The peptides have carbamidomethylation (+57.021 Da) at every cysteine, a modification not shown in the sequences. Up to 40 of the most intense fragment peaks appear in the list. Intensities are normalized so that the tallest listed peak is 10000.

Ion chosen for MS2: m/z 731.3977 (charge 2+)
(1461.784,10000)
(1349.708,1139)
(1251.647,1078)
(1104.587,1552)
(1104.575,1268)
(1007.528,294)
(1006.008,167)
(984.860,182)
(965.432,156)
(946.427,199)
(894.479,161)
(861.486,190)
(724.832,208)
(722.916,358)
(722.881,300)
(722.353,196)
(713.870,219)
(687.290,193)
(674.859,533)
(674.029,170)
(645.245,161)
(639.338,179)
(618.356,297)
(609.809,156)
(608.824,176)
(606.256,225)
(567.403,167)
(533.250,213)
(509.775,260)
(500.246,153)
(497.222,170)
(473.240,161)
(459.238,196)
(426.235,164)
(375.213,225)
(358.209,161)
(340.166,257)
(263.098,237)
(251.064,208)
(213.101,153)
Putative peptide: LPFPNQFTTQIR
Certainty: 0.90
Theoretical neutral mass: 1460.7776 Da
Error: +2.2 ppm
Intensity explained: 62%
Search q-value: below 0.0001
Residues whose order the peaks leave open: N5-F7, T8-R12
Identified fragments:
m/z 1461.784: p
m/z 1104.575: y9
m/z 1251.647: y10
m/z 674.859: y11++
m/z 722.881: p-NH3++
m/z 618.356: y5
m/z 1007.528: y8
m/z 358.209: b3

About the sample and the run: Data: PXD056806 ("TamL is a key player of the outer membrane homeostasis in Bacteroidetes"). The sample analysed here came from Flavobacterium johnsoniae. Experimental condition: medium: CYE medium. Protein cleavage by trypsin. MS/MS acquired on timsTOF Pro.